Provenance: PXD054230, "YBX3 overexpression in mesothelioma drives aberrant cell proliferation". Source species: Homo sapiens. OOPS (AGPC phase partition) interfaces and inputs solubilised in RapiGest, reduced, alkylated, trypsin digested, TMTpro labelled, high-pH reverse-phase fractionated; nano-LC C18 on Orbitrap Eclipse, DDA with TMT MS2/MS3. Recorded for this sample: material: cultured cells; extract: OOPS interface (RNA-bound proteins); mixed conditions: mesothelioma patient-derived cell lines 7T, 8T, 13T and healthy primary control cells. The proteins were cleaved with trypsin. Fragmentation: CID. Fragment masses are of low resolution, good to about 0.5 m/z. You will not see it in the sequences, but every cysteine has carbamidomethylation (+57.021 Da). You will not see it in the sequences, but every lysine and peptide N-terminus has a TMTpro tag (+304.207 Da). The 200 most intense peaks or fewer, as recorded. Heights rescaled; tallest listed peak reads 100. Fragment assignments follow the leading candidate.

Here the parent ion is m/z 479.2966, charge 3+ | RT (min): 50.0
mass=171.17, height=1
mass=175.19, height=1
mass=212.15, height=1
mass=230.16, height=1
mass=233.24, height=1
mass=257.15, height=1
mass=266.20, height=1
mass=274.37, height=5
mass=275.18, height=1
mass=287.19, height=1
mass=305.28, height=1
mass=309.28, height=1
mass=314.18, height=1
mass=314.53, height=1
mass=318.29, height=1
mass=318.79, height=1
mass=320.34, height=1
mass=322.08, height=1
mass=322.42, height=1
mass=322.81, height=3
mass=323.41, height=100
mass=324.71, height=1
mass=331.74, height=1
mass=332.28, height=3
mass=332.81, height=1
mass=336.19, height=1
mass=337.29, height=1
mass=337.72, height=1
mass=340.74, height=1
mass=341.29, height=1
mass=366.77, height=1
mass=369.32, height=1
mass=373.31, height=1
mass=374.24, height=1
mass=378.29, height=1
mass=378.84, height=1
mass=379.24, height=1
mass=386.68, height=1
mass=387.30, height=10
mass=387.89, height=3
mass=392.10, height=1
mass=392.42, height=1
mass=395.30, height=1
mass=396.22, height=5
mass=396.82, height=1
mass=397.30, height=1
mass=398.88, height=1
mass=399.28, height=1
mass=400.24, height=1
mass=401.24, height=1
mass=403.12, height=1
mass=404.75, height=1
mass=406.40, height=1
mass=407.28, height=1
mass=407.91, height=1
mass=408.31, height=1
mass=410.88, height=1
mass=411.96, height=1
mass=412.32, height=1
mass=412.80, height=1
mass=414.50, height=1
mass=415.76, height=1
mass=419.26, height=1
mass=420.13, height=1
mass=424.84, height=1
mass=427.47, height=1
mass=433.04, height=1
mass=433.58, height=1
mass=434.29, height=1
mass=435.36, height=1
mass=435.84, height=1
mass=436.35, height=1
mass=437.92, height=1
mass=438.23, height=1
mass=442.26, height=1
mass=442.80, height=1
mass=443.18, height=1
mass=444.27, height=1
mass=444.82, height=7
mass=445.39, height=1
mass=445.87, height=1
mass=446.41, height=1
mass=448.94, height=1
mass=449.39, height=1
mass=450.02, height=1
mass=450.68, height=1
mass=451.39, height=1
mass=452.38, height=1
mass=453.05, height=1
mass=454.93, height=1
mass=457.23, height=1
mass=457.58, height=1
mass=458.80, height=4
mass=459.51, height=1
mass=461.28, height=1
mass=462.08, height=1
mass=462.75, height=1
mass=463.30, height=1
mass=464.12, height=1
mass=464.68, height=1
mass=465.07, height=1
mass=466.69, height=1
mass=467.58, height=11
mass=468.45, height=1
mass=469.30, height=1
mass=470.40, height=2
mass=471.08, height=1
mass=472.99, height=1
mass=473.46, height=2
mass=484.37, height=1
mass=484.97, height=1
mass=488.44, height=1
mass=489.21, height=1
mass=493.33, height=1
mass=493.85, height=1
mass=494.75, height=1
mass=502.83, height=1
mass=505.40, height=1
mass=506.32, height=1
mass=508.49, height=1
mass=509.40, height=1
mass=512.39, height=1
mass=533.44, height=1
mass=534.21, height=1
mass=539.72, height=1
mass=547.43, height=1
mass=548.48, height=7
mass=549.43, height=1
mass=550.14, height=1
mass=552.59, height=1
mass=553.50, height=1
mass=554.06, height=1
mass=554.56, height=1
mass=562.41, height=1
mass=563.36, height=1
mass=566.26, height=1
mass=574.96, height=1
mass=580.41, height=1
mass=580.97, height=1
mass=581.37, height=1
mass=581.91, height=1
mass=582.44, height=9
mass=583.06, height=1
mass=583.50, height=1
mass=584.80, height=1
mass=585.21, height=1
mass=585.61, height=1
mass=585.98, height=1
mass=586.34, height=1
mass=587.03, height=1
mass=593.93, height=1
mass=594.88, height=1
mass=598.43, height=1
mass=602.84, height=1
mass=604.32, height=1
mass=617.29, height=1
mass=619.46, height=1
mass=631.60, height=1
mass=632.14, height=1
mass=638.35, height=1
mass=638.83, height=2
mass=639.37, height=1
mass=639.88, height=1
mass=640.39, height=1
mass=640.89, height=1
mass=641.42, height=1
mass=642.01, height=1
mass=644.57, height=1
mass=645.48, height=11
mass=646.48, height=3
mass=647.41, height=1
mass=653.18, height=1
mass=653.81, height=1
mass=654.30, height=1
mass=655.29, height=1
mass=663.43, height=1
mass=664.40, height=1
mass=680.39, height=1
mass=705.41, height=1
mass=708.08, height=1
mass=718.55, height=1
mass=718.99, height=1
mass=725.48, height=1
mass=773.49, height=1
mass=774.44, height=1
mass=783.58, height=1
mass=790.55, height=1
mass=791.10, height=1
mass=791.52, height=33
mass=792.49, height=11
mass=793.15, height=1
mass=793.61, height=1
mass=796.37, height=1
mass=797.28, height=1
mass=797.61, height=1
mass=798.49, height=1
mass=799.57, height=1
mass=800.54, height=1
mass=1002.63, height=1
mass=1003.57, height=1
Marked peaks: 323.41 = b4-18^2 or y3^2; 332.28 = b4^2; 387.30 = y4^2 or b5-18^2; 396.22 = b5^2; 444.82 = b6^2; 473.46 = parent-18^3; 548.48 = y2; 549.43 = y2+i; 645.48 = y3; 646.48 = y3+i; 791.52 = b5; 792.49 = b5+i
Putative peptide: SLGTQPPK
Posterior probability: 0.99
Other candidates: none
Mods: only the fixed ones
Formula: C52[13C]14H112N12[15N]4O18
Theoretical neutral mass: 1434.8692 Da
Explained intensity: 69%
Source protein: Nucleolar and coiled-body phosphoprotein 1 (NOLC1, Q14978)
Residues: 303-310
Precursor neutral mass: 1434.868 Da
Residues the ladder does not order: S1-T4, P7-K8